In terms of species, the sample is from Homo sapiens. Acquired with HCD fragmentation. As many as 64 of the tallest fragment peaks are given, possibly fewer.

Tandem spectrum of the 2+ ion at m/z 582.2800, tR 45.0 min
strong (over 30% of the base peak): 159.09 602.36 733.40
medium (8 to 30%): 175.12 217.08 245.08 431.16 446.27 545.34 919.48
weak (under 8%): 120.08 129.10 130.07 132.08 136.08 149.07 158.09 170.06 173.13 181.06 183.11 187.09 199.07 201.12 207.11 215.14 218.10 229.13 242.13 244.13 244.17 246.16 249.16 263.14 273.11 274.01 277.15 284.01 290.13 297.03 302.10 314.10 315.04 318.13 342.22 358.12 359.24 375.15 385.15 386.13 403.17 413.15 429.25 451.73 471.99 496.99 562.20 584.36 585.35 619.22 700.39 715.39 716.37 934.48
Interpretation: DEWMGVSLAR
Posterior probability: 99%
Monoisotopic mass: 1162.5441 Da; Precursor mass error: +1.2 ppm; Cleavages seen: 8 of 9; Observed mass: 1162.545 Da; Order taken from the database: D1-E2
Matched peaks: y(6) = 602.36, immonium W = 159.09, y(7) = 733.40, y(4) = 446.27, y(8) = 919.48, b(3) = 431.16, b(2) = 245.08, a(2) = 217.08, y(5) = 545.34, y(1) = 175.12, int WM-CO = 290.13, int SL = 201.12, y(8)-NH3++ = 451.73, y(2) = 246.16, y(3) = 359.24, b(3)-H2O = 413.15, int WM = 318.13, y(2)-NH3 = 229.13, int SL-CO = 173.13, y(4)-NH3 = 429.25, b(5) = 619.22, b(4) = 562.20, int SL-H2O = 183.11, y(6)-H2O = 584.36, y(1)-NH3 = 158.09, int GVS = 244.13, y(7)-H2O = 715.39, a(3) = 403.17, y(3)-NH3 = 342.22